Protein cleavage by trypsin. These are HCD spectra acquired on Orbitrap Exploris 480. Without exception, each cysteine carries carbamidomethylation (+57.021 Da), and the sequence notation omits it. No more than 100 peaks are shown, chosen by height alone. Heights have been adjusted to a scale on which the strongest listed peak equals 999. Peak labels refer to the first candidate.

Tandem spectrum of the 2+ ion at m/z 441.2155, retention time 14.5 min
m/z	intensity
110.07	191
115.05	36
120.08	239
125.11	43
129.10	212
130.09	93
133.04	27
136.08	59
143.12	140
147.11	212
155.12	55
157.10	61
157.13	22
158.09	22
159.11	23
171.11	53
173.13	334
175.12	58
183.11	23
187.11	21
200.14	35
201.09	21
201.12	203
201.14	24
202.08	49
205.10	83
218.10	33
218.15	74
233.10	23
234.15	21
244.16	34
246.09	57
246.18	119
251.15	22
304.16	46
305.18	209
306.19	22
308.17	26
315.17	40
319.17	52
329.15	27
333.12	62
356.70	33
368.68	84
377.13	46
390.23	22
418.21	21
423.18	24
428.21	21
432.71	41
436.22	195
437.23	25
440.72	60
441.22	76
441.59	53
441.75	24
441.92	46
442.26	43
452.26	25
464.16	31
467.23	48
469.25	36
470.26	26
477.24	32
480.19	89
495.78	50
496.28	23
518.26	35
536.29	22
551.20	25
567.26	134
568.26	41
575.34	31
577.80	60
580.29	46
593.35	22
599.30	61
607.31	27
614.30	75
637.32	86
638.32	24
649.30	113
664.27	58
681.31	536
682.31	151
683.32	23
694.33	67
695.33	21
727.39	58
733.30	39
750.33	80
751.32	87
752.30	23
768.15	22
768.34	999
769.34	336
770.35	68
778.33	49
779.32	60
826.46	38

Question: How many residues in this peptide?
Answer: Its length is 8 residues.

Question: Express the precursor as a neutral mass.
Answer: 880.416 Da, obtained as 2 × (m/z − 1.00728).

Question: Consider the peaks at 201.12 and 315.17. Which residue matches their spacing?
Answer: The difference is 114.05, which corresponds to asparagine (N), residue mass 114.04.

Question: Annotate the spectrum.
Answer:
147.11	y1 +K
218.15	y2 +A
305.18	y3 +S
436.22	y4 +M
567.26	y5 +M
681.31	y6 +N
768.34	y7 +S
201.12	b2 +LS
315.17	b3 +N
664.27	b6 +MMS
129.10	y1-H2O
130.09	y1-NH3
200.14	y2-H2O
418.21	y4-H2O
750.33	y7-H2O
751.32	y7-NH3
183.11	b2-H2O
173.13	a2
432.71	parent-NH3 2+
441.22	parent 2+
202.08	int(SN)
218.10	int(NM-CO)
246.09	int(NM)
333.12	int(SNM)
377.13	int(NMM)
464.16	int(SNMM)
306.19	y3 iso1
437.23	y4 iso1
568.26	y5 iso1
682.31	y6 iso1
683.32	y6 iso2
769.34	y7 iso1
770.35	y7 iso2

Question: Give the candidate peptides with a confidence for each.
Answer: LSNMMSAK
Match probability: 0.99
Runners-up: none in contention

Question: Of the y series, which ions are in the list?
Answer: y1, y2, y3, y4, y5, y6 and y7.

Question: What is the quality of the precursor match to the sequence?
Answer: Error +2.0 ppm vs. calculated m/z 441.2146.

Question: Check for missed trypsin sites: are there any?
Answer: None present.

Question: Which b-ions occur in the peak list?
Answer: b2, b3 and b6.